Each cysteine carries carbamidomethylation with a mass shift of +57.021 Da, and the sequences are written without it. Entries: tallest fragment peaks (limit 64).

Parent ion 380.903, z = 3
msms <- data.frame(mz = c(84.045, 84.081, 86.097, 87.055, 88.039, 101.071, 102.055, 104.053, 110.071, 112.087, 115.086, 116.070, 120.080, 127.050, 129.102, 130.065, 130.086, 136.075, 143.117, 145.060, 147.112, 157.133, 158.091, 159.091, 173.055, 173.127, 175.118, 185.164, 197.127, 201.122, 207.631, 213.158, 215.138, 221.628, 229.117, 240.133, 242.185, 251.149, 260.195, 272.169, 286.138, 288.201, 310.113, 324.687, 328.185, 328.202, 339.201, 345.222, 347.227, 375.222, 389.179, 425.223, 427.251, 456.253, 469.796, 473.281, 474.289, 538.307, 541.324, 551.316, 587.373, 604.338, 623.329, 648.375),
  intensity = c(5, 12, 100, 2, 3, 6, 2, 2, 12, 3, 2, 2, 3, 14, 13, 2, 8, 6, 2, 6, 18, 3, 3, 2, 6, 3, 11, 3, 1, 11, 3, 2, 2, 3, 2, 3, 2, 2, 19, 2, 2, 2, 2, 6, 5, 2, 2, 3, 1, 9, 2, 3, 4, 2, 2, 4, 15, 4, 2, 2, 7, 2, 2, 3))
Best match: RREIIQGLR
Reliability: 99%
Lower-ranked matches: none close
Modifications: none; Monoisotopic mass: 1139.6887 Da; Matched intensity: 42%; Bonds covered: 5 of 8; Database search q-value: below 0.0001; Source protein: glutamine--fructose-6-phosphate transaminase (isomerizing) (GFPT1, A0A671UHW3); Taxon: Sparus aurata; Measured neutral mass: 1139.687 Da; Order not shown by the fragments: R1-E3
Peak assignments: 175.118 y1, 288.201 y2, 345.222 y3, 473.281 y4, 221.628 b3^2, 427.251 b7^2, 158.091 y1-NH3, 456.253 y4-NH3, 425.223 b3-NH3, 538.307 b4-NH3, 375.222 precursor-NH3^3, 84.045 imm E-H2O, 86.097 imm L/I, 101.071 imm Q, 102.055 imm E, 112.087 imm R-NH3

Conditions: Material from Sparus aurata was analysed. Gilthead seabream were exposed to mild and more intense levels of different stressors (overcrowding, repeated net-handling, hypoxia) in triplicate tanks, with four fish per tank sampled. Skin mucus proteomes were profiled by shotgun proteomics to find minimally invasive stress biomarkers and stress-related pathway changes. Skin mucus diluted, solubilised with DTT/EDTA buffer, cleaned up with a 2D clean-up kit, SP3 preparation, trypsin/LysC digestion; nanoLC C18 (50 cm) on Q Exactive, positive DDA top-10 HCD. Sample details: material: skin mucus; treatment: hypoxia. Digest: trypsin. MS/MS acquired on Q Exactive.